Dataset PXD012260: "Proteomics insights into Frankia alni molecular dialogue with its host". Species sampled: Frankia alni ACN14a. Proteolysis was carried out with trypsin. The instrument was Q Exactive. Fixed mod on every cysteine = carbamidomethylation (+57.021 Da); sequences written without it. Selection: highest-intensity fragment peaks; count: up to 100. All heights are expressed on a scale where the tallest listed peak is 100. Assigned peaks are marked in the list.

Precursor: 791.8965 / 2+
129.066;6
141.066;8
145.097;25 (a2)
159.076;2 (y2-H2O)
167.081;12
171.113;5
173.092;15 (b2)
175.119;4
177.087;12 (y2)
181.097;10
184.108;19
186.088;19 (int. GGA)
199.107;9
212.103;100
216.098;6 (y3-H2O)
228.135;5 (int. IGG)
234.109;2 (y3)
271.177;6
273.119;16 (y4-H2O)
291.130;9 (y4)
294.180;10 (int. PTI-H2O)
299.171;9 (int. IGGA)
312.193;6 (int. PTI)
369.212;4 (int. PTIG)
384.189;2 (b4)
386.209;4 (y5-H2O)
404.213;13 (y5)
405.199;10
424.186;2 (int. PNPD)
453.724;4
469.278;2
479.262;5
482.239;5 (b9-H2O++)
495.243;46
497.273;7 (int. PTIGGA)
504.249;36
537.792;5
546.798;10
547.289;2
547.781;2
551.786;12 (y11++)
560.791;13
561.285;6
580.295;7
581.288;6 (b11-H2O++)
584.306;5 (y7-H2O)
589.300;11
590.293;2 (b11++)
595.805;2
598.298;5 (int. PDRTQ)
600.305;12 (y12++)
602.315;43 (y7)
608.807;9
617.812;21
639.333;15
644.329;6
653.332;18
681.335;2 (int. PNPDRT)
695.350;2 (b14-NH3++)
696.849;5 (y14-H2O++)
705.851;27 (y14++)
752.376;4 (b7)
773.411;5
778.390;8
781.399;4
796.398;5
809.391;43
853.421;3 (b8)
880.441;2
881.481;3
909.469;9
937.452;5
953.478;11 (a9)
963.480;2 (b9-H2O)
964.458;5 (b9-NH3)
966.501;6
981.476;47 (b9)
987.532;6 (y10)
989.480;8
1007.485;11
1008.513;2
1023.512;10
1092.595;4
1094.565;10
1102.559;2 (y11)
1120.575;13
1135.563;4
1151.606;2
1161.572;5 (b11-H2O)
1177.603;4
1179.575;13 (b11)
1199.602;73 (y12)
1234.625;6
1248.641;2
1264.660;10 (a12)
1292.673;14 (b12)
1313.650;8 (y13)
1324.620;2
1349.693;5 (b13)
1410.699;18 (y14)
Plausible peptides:
1. TAPNPDRTQPTIGGAS, probability 0.99
Mods: none
Theoretical neutral mass: 1581.7747 Da
Matched intensity: 47%
Backbone bonds with an ion: 12 of 15
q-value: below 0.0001
Species: Frankia alni
Observed mass: 1581.778 Da